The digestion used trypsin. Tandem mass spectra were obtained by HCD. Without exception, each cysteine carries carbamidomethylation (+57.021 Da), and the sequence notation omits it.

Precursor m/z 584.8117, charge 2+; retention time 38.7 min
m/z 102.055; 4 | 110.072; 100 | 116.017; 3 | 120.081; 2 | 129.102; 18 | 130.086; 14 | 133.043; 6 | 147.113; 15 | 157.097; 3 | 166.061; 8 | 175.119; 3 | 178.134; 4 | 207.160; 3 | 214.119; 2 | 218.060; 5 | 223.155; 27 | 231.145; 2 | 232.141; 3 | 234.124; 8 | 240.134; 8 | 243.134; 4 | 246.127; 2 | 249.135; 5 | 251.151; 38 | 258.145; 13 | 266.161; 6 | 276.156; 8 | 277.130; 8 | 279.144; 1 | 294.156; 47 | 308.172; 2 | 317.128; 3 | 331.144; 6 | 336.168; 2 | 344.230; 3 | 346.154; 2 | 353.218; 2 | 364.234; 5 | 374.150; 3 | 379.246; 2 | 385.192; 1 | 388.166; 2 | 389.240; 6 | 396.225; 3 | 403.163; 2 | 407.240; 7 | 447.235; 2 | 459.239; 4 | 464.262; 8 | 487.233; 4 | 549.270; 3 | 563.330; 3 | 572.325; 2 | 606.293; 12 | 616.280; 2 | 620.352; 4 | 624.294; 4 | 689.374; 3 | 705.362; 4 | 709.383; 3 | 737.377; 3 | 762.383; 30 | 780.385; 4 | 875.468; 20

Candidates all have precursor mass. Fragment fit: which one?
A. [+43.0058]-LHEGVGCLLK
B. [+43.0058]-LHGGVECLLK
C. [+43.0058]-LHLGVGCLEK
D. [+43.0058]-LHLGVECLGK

Answer: C ([+43.0058]-LHLGVGCLEK).

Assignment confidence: 99%
Fragment annotation: imm(E) = 102.055, imm(H) = 110.072, a_1 = 129.102, y_1-17 = 130.086, imm(C(cam)) = 133.043, y_1 = 147.113, b_1 = 157.097, int(GVG) = 214.119, int(GC) = 218.060, int(HL-28) = 223.155, int(LE) = 243.134, int(HL) = 251.151, y_2-18 = 258.145, a_2 = 266.161, y_2 = 276.156, b_2 = 294.156, int(HLG) = 308.172, int(VGC) = 317.128, int(GCL) = 331.144, int(GVGC) = 374.150, a_3 = 379.246, y_3 = 389.240, int(CLE) = 403.163, b_3 = 407.240, b_8^2 = 447.235, b_4 = 464.262, y_4 = 549.270, b_5 = 563.330, y_5 = 606.293, b_6 = 620.352, y_6 = 705.362, y_7 = 762.383, b_7 = 780.385, y_8 = 875.468